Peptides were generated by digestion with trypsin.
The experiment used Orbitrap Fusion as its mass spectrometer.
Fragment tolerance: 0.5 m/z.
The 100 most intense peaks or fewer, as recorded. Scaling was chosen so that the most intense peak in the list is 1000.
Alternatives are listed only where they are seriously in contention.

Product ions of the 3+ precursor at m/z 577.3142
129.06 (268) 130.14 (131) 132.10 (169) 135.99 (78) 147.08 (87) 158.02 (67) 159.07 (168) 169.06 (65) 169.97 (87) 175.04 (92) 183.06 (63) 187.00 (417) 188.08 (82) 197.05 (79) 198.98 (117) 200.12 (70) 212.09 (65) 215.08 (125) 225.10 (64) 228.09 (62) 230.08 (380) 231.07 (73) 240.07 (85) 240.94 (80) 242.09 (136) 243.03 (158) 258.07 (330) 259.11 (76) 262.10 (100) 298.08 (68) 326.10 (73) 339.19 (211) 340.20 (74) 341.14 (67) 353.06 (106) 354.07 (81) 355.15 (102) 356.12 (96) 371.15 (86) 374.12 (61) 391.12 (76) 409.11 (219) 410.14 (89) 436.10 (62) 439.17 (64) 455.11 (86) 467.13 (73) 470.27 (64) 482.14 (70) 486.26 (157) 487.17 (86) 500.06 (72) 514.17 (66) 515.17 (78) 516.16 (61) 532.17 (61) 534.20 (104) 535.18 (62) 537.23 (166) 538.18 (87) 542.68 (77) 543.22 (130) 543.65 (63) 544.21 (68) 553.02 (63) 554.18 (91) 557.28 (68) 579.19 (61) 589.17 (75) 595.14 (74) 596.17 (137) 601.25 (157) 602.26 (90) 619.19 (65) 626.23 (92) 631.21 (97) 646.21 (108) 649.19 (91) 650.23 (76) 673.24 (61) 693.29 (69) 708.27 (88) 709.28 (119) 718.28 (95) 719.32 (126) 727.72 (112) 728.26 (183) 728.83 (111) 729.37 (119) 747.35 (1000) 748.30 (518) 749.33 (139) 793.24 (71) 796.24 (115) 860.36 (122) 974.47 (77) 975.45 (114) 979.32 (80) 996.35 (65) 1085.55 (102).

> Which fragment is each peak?
147.08: y1+ | 262.10: y2+ | 409.11: y3+ | 537.23: y4+ | 747.35: y6+ | 374.12: y6++ | 860.36: y7+ | 974.47: y8+ | 258.07: b2+ | 515.17: b4+ | 129.06: y1-H2O+ | 391.12: y3-H2O+ | 1085.55: y9-NH3+ | 240.07: b2-H2O+ | 230.08: a2+ | 159.07: immonium W | 748.30: y6+ 13C

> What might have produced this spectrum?
AWQEIQNIPLKFDK
Estimated probability: 99%